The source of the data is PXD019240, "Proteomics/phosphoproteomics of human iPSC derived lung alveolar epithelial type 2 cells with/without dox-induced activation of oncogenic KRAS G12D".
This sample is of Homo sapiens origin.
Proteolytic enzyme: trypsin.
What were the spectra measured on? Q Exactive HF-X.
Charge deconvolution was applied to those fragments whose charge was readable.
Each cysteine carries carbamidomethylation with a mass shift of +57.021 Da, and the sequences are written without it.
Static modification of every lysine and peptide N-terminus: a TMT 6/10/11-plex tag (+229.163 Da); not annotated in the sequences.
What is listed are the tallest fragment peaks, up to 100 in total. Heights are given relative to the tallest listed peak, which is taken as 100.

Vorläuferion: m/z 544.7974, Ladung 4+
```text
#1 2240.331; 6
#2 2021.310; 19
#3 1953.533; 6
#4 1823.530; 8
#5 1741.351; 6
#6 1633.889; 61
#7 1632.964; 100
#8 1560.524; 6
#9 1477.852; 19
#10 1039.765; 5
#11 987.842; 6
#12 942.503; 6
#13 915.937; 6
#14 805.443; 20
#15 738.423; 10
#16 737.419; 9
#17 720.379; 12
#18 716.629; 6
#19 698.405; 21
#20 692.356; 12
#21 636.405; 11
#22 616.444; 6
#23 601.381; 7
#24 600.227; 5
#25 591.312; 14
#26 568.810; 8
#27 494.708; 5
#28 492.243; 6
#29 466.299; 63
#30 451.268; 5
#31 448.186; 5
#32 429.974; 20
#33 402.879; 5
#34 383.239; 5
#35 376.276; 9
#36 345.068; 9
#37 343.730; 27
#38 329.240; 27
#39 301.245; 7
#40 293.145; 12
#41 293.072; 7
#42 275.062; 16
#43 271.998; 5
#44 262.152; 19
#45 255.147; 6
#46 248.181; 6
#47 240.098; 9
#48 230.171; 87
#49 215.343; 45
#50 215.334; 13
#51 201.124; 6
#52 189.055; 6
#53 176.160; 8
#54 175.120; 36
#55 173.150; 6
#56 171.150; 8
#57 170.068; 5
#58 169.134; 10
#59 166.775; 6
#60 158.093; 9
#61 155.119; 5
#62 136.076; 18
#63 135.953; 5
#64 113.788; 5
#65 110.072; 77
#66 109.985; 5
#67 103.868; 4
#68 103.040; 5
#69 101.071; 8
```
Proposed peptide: VHVAQQQDVHLTVTESR (99%)
Modifications: only the fixed ones | Elemental formula: C90[13C]4H155N28[15N]O30 | Cleavages seen: 10 of 16 | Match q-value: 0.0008 | Source protein: E3 ubiquitin-protein ligase TM129 (TMEM129, A0AVI4) | Order not shown by the fragments: V3-A4, Q5-V9, T14-E15
Assignments: 101.071 is imm Q, 110.072 is imm H, 158.093 is y_1-NH3, 175.120 is y_1, 230.171 is intact tag, 262.152 is y_2, 301.245 is a_1, 329.240 is b_1, 451.268 is VHLT internal, 466.299 is b_2, 492.243 is y_4, 591.312 is y_5, 636.405 is b_4, 692.356 is y_6, 805.443 is y_7, 942.503 is y_8